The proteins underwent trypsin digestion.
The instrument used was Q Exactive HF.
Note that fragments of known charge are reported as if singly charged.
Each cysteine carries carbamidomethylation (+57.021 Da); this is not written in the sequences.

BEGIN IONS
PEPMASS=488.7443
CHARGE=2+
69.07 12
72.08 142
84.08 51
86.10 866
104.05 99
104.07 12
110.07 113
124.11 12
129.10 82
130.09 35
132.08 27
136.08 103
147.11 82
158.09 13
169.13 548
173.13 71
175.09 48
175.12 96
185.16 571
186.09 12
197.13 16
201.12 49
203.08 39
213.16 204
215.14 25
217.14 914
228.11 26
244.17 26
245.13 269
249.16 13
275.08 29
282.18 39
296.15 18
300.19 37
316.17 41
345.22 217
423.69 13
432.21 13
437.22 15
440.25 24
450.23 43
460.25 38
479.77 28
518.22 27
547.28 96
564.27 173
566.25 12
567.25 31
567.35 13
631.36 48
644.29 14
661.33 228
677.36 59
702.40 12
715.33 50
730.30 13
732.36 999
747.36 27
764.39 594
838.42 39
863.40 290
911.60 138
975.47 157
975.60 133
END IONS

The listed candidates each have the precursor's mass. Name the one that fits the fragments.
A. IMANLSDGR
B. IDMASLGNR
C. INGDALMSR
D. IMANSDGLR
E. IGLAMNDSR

The answer is D. Series b and y, matched ions: 8 for A, 4 for B, 4 for C, 10 for D and 4 for E.

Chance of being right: 90%
Peaks accounted for: 732.36 [y7], 217.14 [a2], 86.10 [imm. L/I], 863.40 [y8], 245.13 [b2], 661.33 [y6], 345.22 [y3], 104.05 [imm. M], 175.12 [y1], 547.28 [y5], 715.33 [y7-17], 175.09 [internal-MA-28], 316.17 [b3], 203.08 [internal-MA], 460.25 [y4], 644.29 [y6-17], 432.21 [y8^2], 423.69 [y8-17^2], 158.09 [y1-17], 186.09 [internal-AN]